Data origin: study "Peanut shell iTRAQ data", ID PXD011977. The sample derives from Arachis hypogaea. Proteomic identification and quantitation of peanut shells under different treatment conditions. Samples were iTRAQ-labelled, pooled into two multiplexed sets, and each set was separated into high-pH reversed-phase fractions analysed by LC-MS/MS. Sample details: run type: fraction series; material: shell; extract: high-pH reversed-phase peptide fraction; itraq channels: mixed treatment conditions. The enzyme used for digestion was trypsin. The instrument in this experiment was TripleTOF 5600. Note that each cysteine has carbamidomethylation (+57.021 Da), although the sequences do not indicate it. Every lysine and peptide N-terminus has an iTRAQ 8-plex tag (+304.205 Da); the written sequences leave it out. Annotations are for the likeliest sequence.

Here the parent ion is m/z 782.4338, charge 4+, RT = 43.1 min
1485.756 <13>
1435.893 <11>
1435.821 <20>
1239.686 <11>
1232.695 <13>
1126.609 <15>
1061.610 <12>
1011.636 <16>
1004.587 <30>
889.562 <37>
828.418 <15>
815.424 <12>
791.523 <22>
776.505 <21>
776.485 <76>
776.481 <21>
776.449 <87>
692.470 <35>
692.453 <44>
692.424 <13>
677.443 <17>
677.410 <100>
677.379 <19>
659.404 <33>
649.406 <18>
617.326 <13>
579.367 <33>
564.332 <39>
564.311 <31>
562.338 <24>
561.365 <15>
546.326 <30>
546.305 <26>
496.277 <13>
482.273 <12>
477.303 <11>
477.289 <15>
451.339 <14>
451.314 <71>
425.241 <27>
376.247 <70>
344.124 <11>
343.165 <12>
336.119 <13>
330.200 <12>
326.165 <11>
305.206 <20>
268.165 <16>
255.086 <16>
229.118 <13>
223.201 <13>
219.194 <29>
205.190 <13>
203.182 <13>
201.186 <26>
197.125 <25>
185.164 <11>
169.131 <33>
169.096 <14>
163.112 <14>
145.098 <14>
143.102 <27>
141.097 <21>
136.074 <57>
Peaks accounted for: 451.314 (y1 +K) | 579.367 (y2 +Q) | 692.453 (y3 +L) | 791.523 (y4 +V) | 1435.821 (y10) | 376.247 (b1 +A) | 477.303 (b2 +T) | 564.332 (b3 +S) | 677.410 (b4 +L) | 776.481 (b5 +V) | 889.562 (b6 +I) | 1004.587 (b7 +D) | 1061.610 (b8 +G) | 1232.695 (b11 +GGG) | 561.365 (y2-H2O) | 562.338 (y2-NH3) | 546.326 (b3-H2O) | 659.404 (b4-H2O) | 169.096 (internal-AP) | 229.118 (internal-ID) | 268.165 (internal-VAP) | 336.119 (internal-DGY) | 136.074 (immonium Y)
Possible identities:
1. ATSLVIDGGGGSTTVAPVLDGYVLQK, probability 99%
Modified residues: only the fixed ones; Calculated monoisotopic mass: 3125.7434 Da; Precursor mass error: -11.9 ppm; Explained intensity: 47%; Backbone bonds with an ion: 14 of 25; Measured neutral mass: 3125.706 Da; Order not shown by the fragments: S12-A16, P17-Y22